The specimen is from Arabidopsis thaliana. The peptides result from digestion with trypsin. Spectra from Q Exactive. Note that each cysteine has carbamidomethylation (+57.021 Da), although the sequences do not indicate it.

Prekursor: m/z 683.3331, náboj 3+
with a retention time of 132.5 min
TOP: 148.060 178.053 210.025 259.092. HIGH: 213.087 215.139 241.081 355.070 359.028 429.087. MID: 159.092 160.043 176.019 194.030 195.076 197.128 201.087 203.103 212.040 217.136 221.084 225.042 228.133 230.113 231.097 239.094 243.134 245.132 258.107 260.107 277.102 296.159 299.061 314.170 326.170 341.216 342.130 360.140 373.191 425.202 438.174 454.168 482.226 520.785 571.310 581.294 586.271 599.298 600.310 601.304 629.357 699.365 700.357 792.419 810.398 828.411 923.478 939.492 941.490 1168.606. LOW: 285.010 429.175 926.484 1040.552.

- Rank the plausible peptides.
    EIAEGVTQIVQMLETEEE, 99%

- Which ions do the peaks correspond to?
  148.060 (y_1), 277.102 (y_2), 243.134 (b_2), 314.170 (b_3), 599.298 (b_6), 700.357 (b_7), 828.411 (b_8), 941.490 (b_9), 1040.552 (b_10), 1168.606 (b_11), 259.092 (y_2-H2O), 296.159 (b_3-H2O), 425.202 (b_4-H2O), 482.226 (b_5-H2O), 581.294 (b_6-H2O), 810.398 (b_8-H2O), 923.478 (b_9-H2O), 215.139 (a_2), 571.310 (a_6), 258.107 (AEG internal), 341.216 (QIV internal), 342.130 (ETE-H2O internal), 360.140 (ETE internal), 373.191 (QML internal)

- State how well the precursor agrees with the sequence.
  Taking 683.3295 as the calculated m/z, the error equals +5.2 ppm.

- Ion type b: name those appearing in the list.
  b2, b3, b6, b7, b8, b9, b10 and b11.

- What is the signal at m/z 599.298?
  What appears at m/z 599.298 is b_6, namely the first 6 residues (EIAEGV), charge 1+.